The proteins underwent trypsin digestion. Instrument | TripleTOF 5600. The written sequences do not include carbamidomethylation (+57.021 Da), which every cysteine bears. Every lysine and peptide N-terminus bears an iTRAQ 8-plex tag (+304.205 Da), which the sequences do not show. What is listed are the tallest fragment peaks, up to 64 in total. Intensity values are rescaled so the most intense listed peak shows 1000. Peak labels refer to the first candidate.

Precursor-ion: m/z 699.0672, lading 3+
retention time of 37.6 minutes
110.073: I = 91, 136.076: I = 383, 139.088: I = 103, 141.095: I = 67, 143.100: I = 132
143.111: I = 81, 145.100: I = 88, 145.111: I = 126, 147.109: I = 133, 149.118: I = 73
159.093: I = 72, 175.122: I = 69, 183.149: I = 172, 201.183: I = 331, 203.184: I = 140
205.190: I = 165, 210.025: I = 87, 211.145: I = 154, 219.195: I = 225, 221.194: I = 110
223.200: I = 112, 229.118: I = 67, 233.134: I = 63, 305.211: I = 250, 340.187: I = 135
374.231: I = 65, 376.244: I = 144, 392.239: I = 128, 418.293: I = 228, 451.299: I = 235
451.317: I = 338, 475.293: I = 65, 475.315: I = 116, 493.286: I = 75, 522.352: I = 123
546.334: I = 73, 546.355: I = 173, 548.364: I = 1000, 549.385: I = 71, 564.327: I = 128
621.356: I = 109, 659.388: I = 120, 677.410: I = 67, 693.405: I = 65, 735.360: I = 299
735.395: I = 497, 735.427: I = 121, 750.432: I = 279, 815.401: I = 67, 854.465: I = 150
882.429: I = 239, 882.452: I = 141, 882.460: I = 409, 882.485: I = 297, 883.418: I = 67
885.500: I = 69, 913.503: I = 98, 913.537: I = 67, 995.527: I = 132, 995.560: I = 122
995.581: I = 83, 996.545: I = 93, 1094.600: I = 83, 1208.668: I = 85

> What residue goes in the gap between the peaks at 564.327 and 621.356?
The residue mass of glycine (G) is 57.021, which matches the gap of 57.029.

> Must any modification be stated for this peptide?
No, there is none to report.

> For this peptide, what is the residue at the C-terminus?
Lysine, written K.

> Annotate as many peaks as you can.
- y1, 451.317
- y2, 548.364
- y3, 677.410
- b1, 392.239
- b2, 493.286
- b3, 564.327
- b4, 621.356
- b5, 735.395
- b6, 882.460
- b7, 995.560
- b8, 1094.600
- b9, 1208.668
- a6, 854.465
- p-NH3³⁺, 693.405
- int PLE, 340.187
- cleaved tag, 305.211

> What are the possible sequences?
STAGNFLVNPLEPK (prob. 0.99)